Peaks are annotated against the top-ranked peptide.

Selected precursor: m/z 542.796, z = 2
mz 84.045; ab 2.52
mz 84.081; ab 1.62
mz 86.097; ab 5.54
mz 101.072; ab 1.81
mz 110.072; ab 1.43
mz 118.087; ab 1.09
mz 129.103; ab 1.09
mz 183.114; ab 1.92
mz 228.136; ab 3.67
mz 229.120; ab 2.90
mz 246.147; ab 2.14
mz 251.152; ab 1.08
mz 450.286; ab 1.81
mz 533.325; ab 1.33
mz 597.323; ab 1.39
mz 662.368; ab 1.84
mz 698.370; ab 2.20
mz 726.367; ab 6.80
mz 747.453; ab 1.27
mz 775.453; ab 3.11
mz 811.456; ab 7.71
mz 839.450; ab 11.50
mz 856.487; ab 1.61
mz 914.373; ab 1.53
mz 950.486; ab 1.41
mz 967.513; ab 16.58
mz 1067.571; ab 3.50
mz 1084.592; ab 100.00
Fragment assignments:
118.087,y1
246.147,y2
450.286,b4
597.323,b5
726.367,b6
839.450,b7
967.513,b8
228.136,y2-H2O
229.120,y2-NH3
183.114,b2-NH3
533.325,b5-CH4SO
662.368,b6-CH4SO
775.453,b7-CH4SO
950.486,b8-NH3
698.370,a6
811.456,a7
1084.592,prec
84.045,E-H2O immonium
84.081,K-NH3 immonium
86.097,L/I immonium
101.072,Q immonium
110.072,H immonium
Proposed peptide: KAHLM(ox)EIQV
Chance of being right: 99%
PTMs: oxidation on M5
Bonds covered: 5 of 8
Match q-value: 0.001
Source protein: Large ribosomal subunit protein uL3 (RPL3, P39023)
Position in protein: 177-185
Organism: Homo sapiens
Measured neutral mass: 1083.577 Da

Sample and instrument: The sample analysed here came from Homo sapiens. The sample: run type: fraction series; strain: SK-N-MC expressing HLA-A*02:01; material: cells; health: Ewing sarcoma; treatment: untreated; extract: HLA class I peptides (bb7.2 immunoprecipitation); fraction: 2. The peptides were analyzed without enzymatic digestion. What were the spectra measured on? Orbitrap Fusion.